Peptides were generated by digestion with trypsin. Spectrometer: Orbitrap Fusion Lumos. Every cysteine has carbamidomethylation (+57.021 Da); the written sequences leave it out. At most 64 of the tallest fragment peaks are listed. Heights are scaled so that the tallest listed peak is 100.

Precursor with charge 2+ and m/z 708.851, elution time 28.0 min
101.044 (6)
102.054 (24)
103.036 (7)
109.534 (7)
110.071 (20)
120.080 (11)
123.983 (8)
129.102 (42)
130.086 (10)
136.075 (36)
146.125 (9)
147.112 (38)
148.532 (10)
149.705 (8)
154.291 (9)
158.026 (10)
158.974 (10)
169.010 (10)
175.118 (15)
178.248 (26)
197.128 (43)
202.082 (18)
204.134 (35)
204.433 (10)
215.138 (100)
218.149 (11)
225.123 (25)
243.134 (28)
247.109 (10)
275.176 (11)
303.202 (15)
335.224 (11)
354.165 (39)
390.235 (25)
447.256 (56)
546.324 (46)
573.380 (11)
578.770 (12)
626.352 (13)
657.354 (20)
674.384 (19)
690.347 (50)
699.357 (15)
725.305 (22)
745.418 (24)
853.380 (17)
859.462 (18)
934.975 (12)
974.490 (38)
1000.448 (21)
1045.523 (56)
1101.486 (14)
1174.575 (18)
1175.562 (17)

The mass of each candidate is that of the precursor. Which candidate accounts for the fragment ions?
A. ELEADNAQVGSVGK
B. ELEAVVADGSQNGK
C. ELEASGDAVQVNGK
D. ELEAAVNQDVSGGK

A, i.e. ELEADNAQVGSVGK. In terms of matched b and y ions, the counts are 13 for A, 6 for B, 7 for C and 8 for D.

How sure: confident
Fragment ions:
  215.138 a(2)
  1045.523 y(11)
  447.256 y(5)
  546.324 y(6)
  129.102 y(1)-H2O
  354.165 b(3)-H2O
  147.112 y(1)
  974.490 y(10)
  204.134 y(2)
  243.134 b(2)
  225.123 b(2)-H2O
  390.235 y(4)
  745.418 y(8)
  102.054 a(1)
  725.305 b(7)-H2O
  657.354 y(7)-NH3
  674.384 y(7)
  859.462 y(9)
  1174.575 y(12)
  303.202 y(3)
  130.086 y(1)-NH3